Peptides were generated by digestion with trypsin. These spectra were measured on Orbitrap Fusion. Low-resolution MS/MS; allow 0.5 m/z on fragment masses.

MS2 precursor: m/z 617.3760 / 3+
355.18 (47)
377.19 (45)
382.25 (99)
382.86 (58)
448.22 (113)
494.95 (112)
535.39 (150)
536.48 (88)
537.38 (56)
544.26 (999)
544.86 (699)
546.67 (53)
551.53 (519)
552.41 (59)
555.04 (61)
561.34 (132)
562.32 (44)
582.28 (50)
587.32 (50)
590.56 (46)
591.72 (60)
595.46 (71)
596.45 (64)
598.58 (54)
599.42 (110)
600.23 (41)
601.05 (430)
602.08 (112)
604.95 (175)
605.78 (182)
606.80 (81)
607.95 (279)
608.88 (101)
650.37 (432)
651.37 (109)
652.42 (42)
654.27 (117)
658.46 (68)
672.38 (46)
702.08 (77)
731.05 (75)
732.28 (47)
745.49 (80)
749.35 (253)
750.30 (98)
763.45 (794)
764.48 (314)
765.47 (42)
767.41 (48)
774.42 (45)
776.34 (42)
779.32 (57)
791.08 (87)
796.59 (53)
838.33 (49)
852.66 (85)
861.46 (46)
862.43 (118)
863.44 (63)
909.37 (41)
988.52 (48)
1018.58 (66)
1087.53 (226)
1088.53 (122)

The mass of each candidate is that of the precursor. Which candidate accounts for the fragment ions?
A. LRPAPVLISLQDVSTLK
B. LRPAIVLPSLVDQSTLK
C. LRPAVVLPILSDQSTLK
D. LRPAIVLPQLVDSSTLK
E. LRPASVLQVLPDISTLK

(D)

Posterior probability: 0.99
Labelled peaks: y10^2+ = 544.26, b7 = 763.45, b10^2+ = 551.53, b11^2+ or y11^2+ = 601.05, b7 isotope = 764.48, y7 = 749.35, y10 = 1087.53, y5 or y10-18^2+ = 535.39, y10 isotope = 1088.53, y8 = 862.43, y4 = 448.22, b9^2+ = 494.95, b7^2+ = 382.25, y7 isotope = 750.30, y15^2+ = 791.08, b16^2+ = 852.66, b7-18 or b14^2+ = 745.49, b13^2+ = 702.08, b12^2+ = 658.46, y8 isotope = 863.44, b9 = 988.52